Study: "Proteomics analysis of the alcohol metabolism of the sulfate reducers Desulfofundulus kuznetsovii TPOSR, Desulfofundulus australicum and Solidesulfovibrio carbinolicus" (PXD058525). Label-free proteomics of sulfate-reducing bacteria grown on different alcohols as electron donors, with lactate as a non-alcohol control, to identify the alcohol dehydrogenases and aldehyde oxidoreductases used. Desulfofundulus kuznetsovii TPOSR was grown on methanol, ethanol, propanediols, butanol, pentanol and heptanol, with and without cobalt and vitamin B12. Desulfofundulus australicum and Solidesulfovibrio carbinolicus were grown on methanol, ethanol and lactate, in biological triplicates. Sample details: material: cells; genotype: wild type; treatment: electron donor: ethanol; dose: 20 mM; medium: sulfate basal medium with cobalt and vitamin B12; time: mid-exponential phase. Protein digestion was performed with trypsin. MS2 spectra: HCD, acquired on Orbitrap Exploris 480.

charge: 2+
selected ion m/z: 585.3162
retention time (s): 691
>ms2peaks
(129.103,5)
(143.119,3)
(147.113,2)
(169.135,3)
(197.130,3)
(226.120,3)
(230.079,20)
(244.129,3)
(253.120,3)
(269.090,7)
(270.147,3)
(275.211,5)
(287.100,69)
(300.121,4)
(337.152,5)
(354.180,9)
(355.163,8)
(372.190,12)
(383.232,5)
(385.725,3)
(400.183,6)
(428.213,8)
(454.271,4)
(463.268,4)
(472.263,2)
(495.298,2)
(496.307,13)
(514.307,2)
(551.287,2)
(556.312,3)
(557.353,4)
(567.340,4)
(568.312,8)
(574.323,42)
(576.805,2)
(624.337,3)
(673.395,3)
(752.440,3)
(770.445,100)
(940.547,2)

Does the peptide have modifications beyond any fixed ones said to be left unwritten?
No, there is none to report.

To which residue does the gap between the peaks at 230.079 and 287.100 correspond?
Subtraction gives 57.021, which matches the residue mass of glycine (G) (57.021).

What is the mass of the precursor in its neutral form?
Computed: 1168.618 Da. Method: (m/z − 1.00728) × 2.

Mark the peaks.
147.113 -> y1 +K; 275.211 -> y2 +K; 574.323 -> y5 +PSD; 673.395 -> y6 +V; 770.445 -> y7 +P; 385.725 -> y7(2+); 940.547 -> y9 +GI; 230.079 -> b2 +DN; 287.100 -> b3 +G; 400.183 -> b4 +I; 129.103 -> y1-H2O; 556.312 -> y5-H2O; 752.440 -> y7-H2O; 269.090 -> b3-H2O; 372.190 -> a4; 576.805 -> precursor-NH3(2+); 169.135 -> int(PV-CO); 197.130 -> int(PV); 244.129 -> int(DK); 300.121 -> int(PSD); 428.213 -> int(PSDK); 624.337 -> int(PVPSDK)

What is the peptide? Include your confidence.
DNGIPVPSDKK (near certain)

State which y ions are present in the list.
y1, y2, y5, y6, y7 and y9.